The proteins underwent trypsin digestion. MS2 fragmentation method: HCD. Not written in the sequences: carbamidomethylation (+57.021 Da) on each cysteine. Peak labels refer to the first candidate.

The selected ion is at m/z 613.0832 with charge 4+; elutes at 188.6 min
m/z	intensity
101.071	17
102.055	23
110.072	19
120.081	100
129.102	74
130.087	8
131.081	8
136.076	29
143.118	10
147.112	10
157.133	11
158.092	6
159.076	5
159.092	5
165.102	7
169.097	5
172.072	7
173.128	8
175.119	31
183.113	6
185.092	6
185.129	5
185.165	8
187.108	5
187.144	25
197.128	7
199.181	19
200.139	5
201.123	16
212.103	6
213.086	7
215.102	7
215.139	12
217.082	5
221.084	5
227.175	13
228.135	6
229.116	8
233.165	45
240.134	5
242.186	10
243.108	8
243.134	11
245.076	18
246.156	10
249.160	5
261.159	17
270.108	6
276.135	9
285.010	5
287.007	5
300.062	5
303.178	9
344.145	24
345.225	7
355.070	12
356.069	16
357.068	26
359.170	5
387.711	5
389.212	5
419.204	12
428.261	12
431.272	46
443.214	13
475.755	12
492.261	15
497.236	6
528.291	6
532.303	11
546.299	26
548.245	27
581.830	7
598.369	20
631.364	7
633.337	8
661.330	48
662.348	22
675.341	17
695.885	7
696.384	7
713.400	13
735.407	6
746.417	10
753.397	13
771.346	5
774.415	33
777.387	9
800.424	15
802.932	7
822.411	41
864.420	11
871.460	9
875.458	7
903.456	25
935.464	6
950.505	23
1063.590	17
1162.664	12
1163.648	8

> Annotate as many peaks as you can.
175.12,y1 +R
246.16,y2 +A
431.27,y4 +GK
546.30,y5 +N(+0.98)
675.34,y6 +E
822.41,y7 +F
950.51,y8 +K
475.76,y8 2+
1063.59,y9 +L
532.30,y9 2+
1162.66,y10 +V
581.83,y10 2+
631.36,y11 2+ +V
695.89,y12 2+ +E
753.40,y13 2+ +D
802.93,y14 2+ +V
261.16,b2 +IF
389.21,b3 +Q
774.42,b7
158.09,y1-NH3
233.17,a2
746.42,a7
228.14,internal GAV
243.11,internal NGA
344.15,internal VDE
443.21,internal VDEV
101.07,imm Q
102.06,imm E
120.08,imm F
696.38,y12 2+ isotope

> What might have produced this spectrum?
IFQTLNGAVDEVVLKFEN(+0.98)GKAR (99%)

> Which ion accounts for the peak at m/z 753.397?
Identity of m/z 753.397: y13 2+ - the last 13 residues (DEVVLKFENGKAR), charge 2+.